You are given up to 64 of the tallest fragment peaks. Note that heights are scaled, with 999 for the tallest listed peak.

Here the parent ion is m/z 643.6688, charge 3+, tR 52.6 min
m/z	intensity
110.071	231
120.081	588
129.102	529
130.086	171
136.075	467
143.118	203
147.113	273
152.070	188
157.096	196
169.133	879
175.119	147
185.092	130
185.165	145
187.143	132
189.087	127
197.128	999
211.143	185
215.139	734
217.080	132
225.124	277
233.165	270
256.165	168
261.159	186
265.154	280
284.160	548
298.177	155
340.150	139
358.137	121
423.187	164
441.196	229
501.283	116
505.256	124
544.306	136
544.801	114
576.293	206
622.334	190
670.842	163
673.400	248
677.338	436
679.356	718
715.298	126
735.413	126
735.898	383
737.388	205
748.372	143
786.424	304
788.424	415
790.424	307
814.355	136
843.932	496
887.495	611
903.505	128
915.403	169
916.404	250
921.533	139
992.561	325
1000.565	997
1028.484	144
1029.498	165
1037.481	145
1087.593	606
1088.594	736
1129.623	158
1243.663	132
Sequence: ELDTLNNEIVDLQREK
Assignment confidence: confident
Mods: none | Bond coverage: 10 of 15 | Residues the ladder does not order: E1-L2, E8-I9, L12-E15
Labelled peaks:
129.10 → y1-H2O
130.09 → y1-NH3
147.11 → y1
215.14 → a2
225.12 → b2-H2O
340.15 → b3-H2O
358.14 → int. NNE
441.20 → b4-H2O
622.33 → y10++
670.84 → y11-NH3++
673.40 → y5
679.36 → y11++
735.90 → y12++
786.42 → y13++
788.42 → y6
843.93 → y14++
887.50 → y7
1129.62 → y9
1243.66 → y10

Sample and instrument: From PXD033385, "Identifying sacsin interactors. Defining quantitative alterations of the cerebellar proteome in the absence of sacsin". The study covers Homo sapiens and Mus musculus. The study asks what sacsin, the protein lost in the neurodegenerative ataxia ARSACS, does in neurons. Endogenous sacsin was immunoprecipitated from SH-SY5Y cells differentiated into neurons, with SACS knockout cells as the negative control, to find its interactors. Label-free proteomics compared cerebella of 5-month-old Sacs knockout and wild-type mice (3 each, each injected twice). Sample conditions: strain: C57BL/6; material: cerebellum; genotype: wild type; extract: whole tissue lysate (8 M urea); method: Orbitrap Exploris 480. Proteins were digested with trypsin. Fragmentation: HCD.